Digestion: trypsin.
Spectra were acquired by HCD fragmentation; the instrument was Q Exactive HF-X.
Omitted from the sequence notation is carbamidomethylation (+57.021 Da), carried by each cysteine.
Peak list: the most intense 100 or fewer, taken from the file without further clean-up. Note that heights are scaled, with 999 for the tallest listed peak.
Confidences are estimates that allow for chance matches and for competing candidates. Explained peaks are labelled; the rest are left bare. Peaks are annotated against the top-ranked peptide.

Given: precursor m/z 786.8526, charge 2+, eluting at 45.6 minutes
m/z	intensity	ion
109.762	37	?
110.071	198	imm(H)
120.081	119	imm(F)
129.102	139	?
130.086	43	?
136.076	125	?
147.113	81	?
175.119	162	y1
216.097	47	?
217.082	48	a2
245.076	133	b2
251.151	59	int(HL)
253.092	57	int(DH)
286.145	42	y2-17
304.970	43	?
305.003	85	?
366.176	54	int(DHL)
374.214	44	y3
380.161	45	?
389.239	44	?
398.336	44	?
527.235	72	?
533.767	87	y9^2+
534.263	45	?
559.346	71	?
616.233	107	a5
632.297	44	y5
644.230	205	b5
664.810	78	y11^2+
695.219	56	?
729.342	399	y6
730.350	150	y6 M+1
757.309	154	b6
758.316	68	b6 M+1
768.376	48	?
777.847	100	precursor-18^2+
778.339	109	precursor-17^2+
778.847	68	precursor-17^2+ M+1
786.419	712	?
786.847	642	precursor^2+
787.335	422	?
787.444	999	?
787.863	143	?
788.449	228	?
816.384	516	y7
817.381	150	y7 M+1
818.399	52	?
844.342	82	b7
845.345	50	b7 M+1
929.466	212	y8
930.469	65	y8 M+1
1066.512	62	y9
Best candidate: DEFDHLSPEEAQR (0.99)
PTMs: none | Calculated monoisotopic mass: 1571.6852 Da | Precursor error: +3.5 ppm | Intensity explained: 54% | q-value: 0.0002